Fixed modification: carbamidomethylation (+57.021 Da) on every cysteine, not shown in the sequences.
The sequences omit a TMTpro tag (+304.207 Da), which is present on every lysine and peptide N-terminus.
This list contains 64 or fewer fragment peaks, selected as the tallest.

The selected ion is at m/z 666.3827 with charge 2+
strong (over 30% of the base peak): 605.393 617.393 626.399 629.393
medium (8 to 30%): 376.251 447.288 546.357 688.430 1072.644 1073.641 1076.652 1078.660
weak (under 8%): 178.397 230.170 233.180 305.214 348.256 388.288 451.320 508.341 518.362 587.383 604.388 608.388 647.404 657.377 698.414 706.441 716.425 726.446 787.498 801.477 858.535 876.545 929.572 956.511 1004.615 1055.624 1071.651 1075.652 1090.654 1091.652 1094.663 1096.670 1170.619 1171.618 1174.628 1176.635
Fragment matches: 451.320: y1, 508.341: y2, 605.393: y3, 956.511: y6, 376.251: b1, 447.288: b2, 546.357: b3, 587.383: y3-H2O, 688.430: y4-H3PO4, 787.498: y5-H3PO4, 858.535: y6-H3PO4, 629.393: b4-H3PO4, 726.446: b5-H3PO4, 348.256: a1, 518.362: a3, 617.393: precursor-H3PO4 2+, 657.377: precursor-H2O 2+, 305.214: whole tag
Possible sequences:
#1 AAVT[+79.9663]PGK (0.99)
Monoisotopic mass: 1330.7507 Da; Intensity explained: 62%; Cleavages seen: 6 of 6; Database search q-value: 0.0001; Observed mass: 1330.751 Da; Order not fixed by the main ion series: none

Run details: Species of origin: Homo sapiens. Sample details: extract: phosphopeptide enrichment (Fe-NTA). Digestion enzyme: trypsin. Instrument = Orbitrap Fusion Lumos; fragmentation = HCD.